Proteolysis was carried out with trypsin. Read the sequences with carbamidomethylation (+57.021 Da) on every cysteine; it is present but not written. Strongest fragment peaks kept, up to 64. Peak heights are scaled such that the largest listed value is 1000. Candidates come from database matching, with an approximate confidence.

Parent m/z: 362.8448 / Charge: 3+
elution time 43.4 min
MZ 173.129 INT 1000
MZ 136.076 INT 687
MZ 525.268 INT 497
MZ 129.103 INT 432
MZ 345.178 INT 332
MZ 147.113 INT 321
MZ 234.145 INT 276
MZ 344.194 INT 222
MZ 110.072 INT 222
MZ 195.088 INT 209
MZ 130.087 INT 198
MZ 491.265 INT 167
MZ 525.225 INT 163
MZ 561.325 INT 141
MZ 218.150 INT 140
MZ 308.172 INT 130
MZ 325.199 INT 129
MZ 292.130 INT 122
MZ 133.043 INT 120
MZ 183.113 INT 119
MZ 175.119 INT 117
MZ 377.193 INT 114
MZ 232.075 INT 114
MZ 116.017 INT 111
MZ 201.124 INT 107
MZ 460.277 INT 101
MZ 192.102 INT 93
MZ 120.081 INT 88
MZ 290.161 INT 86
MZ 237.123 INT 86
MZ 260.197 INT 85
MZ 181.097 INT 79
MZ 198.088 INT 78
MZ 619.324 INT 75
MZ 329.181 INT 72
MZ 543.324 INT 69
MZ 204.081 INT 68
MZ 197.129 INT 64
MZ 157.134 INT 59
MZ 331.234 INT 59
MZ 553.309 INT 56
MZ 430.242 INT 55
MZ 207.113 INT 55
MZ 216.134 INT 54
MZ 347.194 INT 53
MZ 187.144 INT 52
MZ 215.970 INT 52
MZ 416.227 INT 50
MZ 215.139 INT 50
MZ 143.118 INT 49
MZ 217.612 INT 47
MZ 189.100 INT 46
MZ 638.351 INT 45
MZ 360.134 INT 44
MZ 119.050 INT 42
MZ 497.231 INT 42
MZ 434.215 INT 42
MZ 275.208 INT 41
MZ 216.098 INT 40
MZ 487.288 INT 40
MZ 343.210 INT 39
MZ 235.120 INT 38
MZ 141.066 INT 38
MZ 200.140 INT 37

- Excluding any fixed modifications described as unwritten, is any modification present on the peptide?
  No, nothing to report.

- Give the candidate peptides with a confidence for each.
  HGICGACAIK
P(correct): 99%
Alternatives: n/a

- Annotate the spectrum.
  H immonium = 110.072, y1-H2O = 129.103, y1-NH3 = 130.087, C(cam) immonium = 133.043, y1 = 147.113, b2 = 195.088, y2 = 260.197, b3-H2O = 290.161, b3 = 308.172, y3 = 331.234, internal-GACA = 360.134, y4 = 491.265, a5 = 497.231, b5 = 525.225, y6 = 619.324

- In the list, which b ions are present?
  b2, b3 and b5.

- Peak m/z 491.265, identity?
  m/z 491.265 represents y4, namely the last 4 residues (CAIK), charge 1+.

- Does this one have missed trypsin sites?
  No site was missed.

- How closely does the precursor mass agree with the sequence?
  The calculated m/z is 362.8443, so the error is +1.4 ppm.